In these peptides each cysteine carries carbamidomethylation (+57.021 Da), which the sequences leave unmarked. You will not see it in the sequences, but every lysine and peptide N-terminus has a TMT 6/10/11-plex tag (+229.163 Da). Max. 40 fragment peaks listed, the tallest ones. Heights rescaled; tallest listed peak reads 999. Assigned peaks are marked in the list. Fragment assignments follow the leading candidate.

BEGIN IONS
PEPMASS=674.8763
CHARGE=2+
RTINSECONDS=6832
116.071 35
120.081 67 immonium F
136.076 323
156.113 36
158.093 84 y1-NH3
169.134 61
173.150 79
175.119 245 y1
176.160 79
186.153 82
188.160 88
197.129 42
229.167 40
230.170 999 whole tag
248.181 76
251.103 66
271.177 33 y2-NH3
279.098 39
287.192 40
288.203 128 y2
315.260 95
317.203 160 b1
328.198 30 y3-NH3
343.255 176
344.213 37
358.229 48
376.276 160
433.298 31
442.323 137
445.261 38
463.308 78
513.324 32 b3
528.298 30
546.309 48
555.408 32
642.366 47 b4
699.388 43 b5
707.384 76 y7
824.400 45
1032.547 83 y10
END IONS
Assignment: SPVEGFSAGLR - confident
Mods: only the fixed ones
Molecular formula: C57[13C]4H98N15[15N]O18
Theoretical neutral mass: 1347.7350 Da
Mass error: +2.3 ppm
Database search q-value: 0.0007
From protein: UBC core domain-containing protein (EHUX00137_LOCUS25360, A0A7S3SR27)
Position in protein: 69-79
Species: Emiliania huxleyi
Order not fixed by the main ion series: P2-V3, F6-G9

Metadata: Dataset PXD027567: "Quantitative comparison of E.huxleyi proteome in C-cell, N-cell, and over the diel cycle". Derived from Emiliania huxleyi. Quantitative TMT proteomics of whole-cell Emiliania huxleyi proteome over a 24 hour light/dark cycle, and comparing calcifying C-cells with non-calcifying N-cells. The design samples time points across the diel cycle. For digestion, trypsin was used. Instrument used: Q Exactive HF. Fragmentation used: HCD.